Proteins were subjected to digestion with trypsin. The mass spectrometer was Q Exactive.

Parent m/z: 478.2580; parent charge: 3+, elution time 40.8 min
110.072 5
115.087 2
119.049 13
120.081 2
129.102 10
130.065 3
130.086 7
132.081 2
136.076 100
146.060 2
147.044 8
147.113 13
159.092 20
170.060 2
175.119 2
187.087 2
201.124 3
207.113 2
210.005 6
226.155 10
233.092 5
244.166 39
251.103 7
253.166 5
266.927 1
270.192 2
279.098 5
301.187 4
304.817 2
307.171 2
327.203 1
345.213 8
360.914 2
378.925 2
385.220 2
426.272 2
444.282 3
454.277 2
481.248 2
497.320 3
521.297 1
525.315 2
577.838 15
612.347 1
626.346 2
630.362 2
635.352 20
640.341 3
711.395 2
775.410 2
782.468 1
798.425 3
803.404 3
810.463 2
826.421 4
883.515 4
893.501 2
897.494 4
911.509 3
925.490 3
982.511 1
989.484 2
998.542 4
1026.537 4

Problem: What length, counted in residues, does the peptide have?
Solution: It has 12 residues.

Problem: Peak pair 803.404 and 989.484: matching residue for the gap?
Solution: The spacing of 186.080 matches tryptophan (W), whose residue mass is 186.079.

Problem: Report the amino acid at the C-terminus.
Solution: Lysine, i.e. K.

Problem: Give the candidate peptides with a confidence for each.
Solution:
* YDLRPSAWVTPK - 99%

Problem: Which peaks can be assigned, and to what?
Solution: y1 at 147.113, y2 at 244.166, y3 at 345.213, y4 at 444.282, y5 at 630.362, y9++ at 521.297, y10++ at 577.838, y11++ at 635.352, b2 at 279.098, b7 at 803.404, b8 at 989.484, y1-H2O at 129.102, y1-NH3 at 130.086, y2-H2O at 226.155, y3-H2O at 327.203, y4-H2O at 426.272, y5-H2O at 612.347, y5-NH3++ at 307.171, y11-H2O++ at 626.346, a2 at 251.103, a7 at 775.410, internal-VT at 201.124, internal-LR at 270.192, internal-DLR at 385.220, internal-LRPS at 454.277, Y immonium at 136.076, W immonium at 159.092